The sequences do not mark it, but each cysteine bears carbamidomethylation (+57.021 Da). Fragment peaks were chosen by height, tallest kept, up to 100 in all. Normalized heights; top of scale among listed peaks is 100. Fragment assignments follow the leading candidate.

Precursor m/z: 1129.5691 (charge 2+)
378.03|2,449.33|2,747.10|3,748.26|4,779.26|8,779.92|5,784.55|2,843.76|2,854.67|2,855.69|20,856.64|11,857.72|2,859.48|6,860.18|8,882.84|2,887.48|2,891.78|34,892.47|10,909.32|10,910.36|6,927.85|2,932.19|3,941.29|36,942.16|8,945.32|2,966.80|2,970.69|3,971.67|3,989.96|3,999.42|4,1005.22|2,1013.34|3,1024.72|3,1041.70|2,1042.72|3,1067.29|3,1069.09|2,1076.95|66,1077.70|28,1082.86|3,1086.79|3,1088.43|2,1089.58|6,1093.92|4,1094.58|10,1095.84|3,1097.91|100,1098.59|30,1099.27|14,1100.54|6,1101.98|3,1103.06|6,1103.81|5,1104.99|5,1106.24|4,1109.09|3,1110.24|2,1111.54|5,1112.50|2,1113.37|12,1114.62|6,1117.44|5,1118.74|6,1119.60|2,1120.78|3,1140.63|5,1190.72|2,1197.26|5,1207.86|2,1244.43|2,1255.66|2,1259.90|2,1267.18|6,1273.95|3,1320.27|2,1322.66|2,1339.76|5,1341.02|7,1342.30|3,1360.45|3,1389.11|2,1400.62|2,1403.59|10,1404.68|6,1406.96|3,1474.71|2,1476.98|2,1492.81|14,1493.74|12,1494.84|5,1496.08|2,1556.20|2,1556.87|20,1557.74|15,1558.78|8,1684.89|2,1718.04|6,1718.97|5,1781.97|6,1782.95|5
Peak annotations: 941.29 -> y17^2+, 891.78 -> y16^2+, 1556.87 -> y14, 855.69 -> y7, 1557.74 -> y14 isotope, 1403.59 -> b13, 1100.54 -> b10-H2O, 1404.68 -> b13 isotope, 1781.97 -> y16, 1118.74 -> b10, 1140.63 -> y10, 1782.95 -> y16 isotope, 970.69 -> y8, 1024.72 -> y9-NH3, 1119.60 -> b10 isotope, 1255.66 -> y11, 1041.70 -> y9, 784.55 -> y6, 1474.71 -> b14, 449.33 -> a4, 1684.89 -> y15
Best match: YVDVPKPGM[Oxidation]DVADAYVTFVR - 0.90
Modified residues: oxidation on M9
Calculated monoisotopic mass: 2257.1089 Da
Mass error: +6.5 ppm
Explained intensity: 25%
Bond coverage: 10 of 19
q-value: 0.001
Source protein: Calcium-dependent secretion activator 1 (Cadps, Q80TJ1)
Protein positions: 1221-1240
Order taken from the database: Y1-D3, P7-M9, Y15-R20

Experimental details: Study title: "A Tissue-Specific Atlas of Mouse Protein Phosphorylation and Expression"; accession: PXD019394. The sample analysed here came from Mus musculus. Part of a tissue atlas of mouse protein expression and phosphorylation across nine tissues. These runs hold brain protein expression profiled by GeLC-MS, with 12 gel slices, and testis phosphoproteome profiled by SCX fractionation and IMAC enrichment, with 12 fractions each injected twice. Conditions of this sample: run type: fraction series; material: brain; extract: whole proteome, in-gel tryptic digest; fraction: 3. Digestion was done with trypsin. Run on LTQ Orbitrap, fragmented with CID. The fragment scans are low resolution (about ±0.5 m/z).